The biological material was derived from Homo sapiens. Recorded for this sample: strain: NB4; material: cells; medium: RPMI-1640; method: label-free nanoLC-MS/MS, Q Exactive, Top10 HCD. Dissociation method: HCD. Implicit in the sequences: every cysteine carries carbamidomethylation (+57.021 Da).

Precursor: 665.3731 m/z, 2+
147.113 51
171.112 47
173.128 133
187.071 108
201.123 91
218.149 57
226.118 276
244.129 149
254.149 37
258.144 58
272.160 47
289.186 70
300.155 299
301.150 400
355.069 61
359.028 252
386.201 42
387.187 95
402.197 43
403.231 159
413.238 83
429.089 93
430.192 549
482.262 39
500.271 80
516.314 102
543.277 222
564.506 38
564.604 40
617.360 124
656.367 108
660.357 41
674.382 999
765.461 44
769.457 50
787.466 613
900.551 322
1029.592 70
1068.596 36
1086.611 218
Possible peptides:
1. (+43.01)-SLGELIGTLNAAK: very high, 99%
Formula: C57H100N16O20
Mass error: +1.3 ppm
Share of listed intensity explained: 82%
Bond coverage: 11 of 12
Precursor neutral mass: 1328.732 Da
Order taken from the database: S1-L2
Peak assignments: y1 at 147.113, internal-LG at 171.112, internal-GE at 187.071, y2-NH3 at 201.123, y2 at 218.149, b2-H2O at 226.118, b2 at 244.129, y3-NH3 at 272.160, y3 at 289.186, internal-LGE at 300.155, b3 at 301.150, y4-NH3 at 386.201, a4 at 402.197, y4 at 403.231, internal-LGEL at 413.238, b4 at 430.192, y5 at 516.314, b5 at 543.277, y6 at 617.360, y7 at 674.382, y8-H2O at 769.457, y8 at 787.466, y9 at 900.551, y10 at 1029.592, y11-H2O at 1068.596, y11 at 1086.611